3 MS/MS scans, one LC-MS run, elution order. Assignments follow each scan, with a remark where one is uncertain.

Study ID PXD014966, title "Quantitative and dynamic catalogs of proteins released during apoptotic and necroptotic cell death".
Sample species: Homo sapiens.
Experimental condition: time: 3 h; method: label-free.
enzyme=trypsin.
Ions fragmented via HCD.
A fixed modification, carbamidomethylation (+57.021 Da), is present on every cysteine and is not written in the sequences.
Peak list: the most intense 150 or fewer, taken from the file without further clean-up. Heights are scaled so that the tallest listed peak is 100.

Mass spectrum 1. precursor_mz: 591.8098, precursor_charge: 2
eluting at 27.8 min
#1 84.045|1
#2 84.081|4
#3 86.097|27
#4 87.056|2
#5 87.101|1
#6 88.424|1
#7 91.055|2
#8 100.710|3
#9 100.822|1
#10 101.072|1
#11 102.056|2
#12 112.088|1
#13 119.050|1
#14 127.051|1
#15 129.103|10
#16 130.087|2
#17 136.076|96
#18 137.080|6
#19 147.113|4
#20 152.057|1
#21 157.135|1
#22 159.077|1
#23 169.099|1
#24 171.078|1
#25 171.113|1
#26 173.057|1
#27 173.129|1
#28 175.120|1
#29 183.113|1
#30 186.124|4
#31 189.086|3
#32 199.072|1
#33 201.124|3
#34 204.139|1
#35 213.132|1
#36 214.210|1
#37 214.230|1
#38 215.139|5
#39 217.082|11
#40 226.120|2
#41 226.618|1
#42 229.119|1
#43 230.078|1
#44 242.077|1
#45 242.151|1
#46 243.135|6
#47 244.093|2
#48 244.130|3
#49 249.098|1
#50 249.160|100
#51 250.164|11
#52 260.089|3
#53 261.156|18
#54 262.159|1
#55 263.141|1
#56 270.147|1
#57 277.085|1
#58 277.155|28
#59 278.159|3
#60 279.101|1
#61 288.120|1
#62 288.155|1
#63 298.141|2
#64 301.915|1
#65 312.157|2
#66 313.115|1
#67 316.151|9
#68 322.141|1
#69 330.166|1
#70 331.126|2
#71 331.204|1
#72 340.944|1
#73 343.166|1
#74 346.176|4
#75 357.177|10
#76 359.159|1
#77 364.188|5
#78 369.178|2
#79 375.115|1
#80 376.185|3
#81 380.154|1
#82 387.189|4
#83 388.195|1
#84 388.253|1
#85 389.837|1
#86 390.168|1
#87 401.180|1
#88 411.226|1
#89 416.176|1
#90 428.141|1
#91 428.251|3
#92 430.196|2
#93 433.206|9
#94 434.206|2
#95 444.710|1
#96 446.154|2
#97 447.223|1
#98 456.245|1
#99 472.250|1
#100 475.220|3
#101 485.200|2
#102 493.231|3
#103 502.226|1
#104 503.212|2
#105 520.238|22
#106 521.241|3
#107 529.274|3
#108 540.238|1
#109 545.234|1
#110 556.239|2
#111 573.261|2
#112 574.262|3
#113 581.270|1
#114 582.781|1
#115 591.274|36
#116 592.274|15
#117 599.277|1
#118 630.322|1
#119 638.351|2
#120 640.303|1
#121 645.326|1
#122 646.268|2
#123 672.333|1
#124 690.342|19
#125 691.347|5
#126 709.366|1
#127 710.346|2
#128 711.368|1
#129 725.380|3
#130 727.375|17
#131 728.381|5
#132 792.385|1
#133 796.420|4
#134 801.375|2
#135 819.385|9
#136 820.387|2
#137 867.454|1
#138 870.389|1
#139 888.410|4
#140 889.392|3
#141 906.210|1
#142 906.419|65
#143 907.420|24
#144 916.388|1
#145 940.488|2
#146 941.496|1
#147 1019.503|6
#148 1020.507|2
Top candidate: IENVPTGPNNK
Assignment confidence: near certain, 99%
Bonds covered: 8 of 10
Interpreted peaks: immonium E-H2O at 84.045; immonium K-NH3 at 84.081; immonium L/I at 86.097; immonium N at 87.056; immonium L/I iso1 at 87.101; immonium E at 102.056; y1-H2O at 129.103; y1-NH3 at 130.087; y1 at 147.113; a2 at 215.139; b2 at 243.135; y2-NH3 at 244.130; y2 at 261.156; y2 iso1 at 262.159; b3 at 357.177; y7^2 at 364.188; a4 at 428.251; b4 at 456.245; y4 at 472.250; y5 at 529.274; y6 at 630.322; y7-H2O at 709.366; y7-NH3 at 710.346; b7 at 711.368; y7 at 727.375; y7 iso1 at 728.381; y9 at 940.488; y9 iso1 at 941.496

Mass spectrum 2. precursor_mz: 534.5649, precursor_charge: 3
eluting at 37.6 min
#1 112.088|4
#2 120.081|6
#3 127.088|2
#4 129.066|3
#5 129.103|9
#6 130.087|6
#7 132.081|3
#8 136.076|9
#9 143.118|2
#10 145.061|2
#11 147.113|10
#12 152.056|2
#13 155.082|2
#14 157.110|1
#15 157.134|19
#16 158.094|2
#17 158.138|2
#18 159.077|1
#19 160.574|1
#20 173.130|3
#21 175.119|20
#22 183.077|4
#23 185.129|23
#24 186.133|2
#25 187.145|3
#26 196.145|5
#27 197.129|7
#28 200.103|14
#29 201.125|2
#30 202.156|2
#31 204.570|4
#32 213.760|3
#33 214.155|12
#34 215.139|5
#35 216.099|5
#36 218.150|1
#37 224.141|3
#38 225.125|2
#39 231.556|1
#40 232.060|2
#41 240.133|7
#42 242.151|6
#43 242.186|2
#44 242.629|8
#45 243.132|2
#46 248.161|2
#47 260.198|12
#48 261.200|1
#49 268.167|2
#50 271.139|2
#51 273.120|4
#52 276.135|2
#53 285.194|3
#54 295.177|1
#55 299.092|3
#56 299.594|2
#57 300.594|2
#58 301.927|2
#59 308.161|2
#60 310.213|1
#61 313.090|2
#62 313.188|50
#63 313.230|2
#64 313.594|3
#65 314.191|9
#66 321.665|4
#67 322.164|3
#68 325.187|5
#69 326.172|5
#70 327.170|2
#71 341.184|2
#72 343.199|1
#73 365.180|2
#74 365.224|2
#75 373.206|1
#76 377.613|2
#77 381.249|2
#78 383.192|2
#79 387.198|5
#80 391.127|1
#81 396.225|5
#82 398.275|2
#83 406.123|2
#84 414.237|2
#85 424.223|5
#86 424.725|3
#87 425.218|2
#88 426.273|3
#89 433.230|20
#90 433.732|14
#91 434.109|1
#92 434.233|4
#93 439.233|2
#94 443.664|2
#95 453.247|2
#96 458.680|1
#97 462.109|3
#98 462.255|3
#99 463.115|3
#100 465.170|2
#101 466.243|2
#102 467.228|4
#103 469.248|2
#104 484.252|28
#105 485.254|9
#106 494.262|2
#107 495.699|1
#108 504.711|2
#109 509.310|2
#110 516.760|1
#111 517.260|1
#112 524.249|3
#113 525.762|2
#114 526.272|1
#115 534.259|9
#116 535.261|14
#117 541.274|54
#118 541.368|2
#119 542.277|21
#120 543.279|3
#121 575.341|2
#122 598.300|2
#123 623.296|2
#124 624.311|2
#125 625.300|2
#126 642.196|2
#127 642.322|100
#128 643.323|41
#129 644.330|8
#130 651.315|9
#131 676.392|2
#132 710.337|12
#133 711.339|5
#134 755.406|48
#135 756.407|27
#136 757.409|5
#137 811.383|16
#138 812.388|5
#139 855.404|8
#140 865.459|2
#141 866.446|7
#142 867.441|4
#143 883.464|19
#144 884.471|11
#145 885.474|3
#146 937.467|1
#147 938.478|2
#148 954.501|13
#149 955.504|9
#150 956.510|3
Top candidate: HRDYETATLSDIK + an iron(III) ion in place of three protons (+52.911 Da) (site open)
Assignment confidence: toss-up, 40%
Interpreted peaks: immonium R-NH3 at 112.088; y1-H2O at 129.103; y1-NH3 at 130.087; immonium Y at 136.076; y1 at 147.113; b3^2 at 231.556; y2-H2O at 242.186; y2 at 260.198; y2 iso1 at 261.200; b4^2 at 313.090; b5^2 at 377.613; a3 at 434.109; b3 at 462.109; y4 at 462.255; y5 at 575.341; y6 at 676.392

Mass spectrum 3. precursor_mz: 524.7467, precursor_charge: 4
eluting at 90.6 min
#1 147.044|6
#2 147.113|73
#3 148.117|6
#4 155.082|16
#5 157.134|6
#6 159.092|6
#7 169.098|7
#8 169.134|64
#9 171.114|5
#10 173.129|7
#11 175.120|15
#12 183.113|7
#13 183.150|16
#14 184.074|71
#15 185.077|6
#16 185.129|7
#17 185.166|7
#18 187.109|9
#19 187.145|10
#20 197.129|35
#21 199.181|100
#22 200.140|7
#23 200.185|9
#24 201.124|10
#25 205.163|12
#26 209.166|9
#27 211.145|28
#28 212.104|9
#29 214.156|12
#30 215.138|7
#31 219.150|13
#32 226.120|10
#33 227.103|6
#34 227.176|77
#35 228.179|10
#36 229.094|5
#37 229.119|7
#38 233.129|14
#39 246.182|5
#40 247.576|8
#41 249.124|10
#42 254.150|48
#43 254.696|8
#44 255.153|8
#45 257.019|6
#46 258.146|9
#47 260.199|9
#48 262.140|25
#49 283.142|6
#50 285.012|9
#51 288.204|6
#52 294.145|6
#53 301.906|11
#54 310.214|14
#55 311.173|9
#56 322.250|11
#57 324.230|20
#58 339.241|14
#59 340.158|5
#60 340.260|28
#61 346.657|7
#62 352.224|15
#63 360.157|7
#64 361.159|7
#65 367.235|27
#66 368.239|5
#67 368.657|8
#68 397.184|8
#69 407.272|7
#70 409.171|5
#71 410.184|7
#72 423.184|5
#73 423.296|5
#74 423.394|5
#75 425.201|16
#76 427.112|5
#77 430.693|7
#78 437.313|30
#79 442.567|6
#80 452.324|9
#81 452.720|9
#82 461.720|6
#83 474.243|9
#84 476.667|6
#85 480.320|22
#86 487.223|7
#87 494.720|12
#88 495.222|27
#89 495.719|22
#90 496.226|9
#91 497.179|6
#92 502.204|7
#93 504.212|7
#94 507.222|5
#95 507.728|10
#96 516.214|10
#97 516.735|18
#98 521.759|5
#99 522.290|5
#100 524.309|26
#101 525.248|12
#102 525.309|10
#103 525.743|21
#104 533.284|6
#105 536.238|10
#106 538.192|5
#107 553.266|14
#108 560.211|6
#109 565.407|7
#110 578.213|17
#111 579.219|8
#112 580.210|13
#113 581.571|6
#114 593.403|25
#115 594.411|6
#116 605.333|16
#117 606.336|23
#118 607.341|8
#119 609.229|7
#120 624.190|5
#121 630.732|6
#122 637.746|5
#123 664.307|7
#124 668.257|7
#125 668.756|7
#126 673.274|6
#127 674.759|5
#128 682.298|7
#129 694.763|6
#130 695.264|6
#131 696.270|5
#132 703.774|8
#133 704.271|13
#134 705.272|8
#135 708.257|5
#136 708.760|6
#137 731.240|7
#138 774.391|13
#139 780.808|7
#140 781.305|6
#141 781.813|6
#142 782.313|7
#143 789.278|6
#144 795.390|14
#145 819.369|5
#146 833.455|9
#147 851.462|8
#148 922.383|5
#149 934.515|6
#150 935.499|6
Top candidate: unknown